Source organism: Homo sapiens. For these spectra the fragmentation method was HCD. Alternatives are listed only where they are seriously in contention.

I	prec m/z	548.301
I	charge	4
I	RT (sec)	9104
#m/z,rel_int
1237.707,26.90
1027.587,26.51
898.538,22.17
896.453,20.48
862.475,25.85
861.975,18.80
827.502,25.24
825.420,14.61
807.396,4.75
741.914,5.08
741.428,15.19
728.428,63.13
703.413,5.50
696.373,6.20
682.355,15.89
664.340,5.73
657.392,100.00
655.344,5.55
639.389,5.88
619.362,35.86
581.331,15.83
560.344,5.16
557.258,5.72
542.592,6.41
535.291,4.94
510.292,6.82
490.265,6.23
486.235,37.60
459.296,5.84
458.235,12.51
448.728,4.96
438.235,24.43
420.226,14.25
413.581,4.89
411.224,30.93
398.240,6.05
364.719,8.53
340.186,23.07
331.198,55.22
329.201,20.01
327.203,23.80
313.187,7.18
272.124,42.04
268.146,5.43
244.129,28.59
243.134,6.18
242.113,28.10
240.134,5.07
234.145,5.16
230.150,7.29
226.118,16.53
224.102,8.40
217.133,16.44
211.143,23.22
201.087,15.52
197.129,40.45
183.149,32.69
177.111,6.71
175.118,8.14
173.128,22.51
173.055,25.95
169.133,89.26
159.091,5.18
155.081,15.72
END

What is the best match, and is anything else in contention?
1. DGVPVPGSPFPLEAVAPTKPSK (prob. 99%)

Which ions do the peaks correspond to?
* 155.081 = int PG
* 169.133 = int VP-28
* 173.055 = b2
* 183.149 = int PL-28
* 197.129 = int VP
* 201.087 = int EA
* 211.143 = int PL
* 224.102 = int PGS-18
* 230.150 = y4^2
* 234.145 = y2
* 242.113 = int PGS
* 243.134 = int LE
* 244.129 = a3
* 272.124 = b3
* 313.187 = y3-18
* 327.203 = int PTK
* 329.201 = y6^2
* 331.198 = y3
* 340.186 = int PLE
* 364.719 = y7^2
* 398.240 = int APTK
* 411.224 = int PLEA
* 438.235 = int PVPGS
* 459.296 = y4
* 486.235 = int PGSPF
* 510.292 = int PLEAV
* 535.291 = int PVPGSP
* 560.344 = y5
* 581.331 = int PLEAVA
* 619.362 = y12^2
* 639.389 = y6-18
* 655.344 = int PFPLEA
* 657.392 = y6
* 728.428 = y7
* 741.428 = y14^2
* 827.502 = y8
* 861.975 = y17^2
* 862.475 = y17^2+i
* 898.538 = y9
* 1027.587 = y10
* 1237.707 = y12

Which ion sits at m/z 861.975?
The signal at m/z 861.975 corresponds to y17^2, namely the last 17 residues (PGSPFPLEAVAPTKPSK), charge 2+.

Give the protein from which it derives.
Filamin-A (FLNA, P21333), residues 1048 to 1069.

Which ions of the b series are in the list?
b2 and b3.